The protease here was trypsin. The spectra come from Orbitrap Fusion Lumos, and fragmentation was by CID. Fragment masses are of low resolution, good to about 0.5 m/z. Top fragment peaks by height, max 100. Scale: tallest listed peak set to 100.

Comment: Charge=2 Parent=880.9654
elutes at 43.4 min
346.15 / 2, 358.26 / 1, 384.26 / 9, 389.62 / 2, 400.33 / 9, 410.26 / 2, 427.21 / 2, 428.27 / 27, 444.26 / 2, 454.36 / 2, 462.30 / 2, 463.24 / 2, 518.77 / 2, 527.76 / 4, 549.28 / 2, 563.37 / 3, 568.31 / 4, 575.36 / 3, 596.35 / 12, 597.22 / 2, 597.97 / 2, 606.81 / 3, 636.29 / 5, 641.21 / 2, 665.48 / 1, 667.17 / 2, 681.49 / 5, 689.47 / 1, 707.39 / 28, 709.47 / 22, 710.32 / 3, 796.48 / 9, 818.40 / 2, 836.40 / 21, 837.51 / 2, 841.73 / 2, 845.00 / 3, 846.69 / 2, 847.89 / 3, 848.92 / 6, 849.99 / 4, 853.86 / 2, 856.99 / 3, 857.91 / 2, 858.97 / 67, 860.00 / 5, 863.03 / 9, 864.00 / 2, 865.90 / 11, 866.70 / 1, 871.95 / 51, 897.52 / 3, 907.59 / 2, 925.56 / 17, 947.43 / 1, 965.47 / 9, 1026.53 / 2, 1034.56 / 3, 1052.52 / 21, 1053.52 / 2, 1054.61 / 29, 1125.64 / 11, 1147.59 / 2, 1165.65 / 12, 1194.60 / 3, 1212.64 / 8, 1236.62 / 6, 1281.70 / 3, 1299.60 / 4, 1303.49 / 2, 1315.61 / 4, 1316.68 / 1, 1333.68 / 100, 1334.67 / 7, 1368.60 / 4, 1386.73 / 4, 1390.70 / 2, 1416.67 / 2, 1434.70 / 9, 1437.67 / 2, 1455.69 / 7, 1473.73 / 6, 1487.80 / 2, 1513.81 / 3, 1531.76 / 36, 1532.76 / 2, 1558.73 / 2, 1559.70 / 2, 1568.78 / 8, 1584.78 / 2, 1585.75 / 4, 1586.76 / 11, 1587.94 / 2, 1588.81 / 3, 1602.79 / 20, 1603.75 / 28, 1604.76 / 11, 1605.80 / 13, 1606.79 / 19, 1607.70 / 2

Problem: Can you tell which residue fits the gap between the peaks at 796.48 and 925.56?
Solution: The observed gap, 129.08, agrees with the residue mass of glutamate (E), 129.04.

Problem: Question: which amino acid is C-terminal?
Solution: That is arginine (R).

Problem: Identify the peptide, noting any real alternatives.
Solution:
#1 (tmt)-PTPALSEEASSSSIR 99%

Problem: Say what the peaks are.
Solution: 1333.68 is y13; 871.95 is parent-H2O 2+; 1054.61 is b8; 707.39 is y7; 428.27 is b2; 709.47 is b5; 836.40 is y8; 1052.52 is y10; 925.56 is b7; 1165.65 is y11; 596.35 is b4; 1586.76 is b14; 1125.64 is b9; 400.33 is a2; 965.47 is y9; 1434.70 is y14; 796.48 is b6; 1212.64 is b10; 1568.78 is b14-H2O; 1455.69 is b13-H2O; 1334.67 is y13 iso1; 1473.73 is b13; 1236.62 is y12; 636.29 is y6; 681.49 is a5; 1299.60 is b11; 1368.60 is b12-H2O; 1315.61 is y13-H2O; 1386.73 is b12; 568.31 is a4; 1194.60 is b10-H2O; 897.52 is a7; 1281.70 is b11-H2O; 1034.56 is y10-H2O; 710.32 is b5 iso1; 549.28 is y5; 1416.67 is y14-H2O; 462.30 is y4; 1587.94 is b14 iso1; 1053.52 is y10 iso1; 837.51 is y8 iso1; 597.22 is b4 iso1

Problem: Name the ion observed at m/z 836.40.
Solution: The signal at m/z 836.40 corresponds to y8, namely the last 8 residues (EASSSSIR), charge 1+.

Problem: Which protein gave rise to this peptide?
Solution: MICOS complex subunit MIC60 (IMMT, Q16891), residues 181 to 195.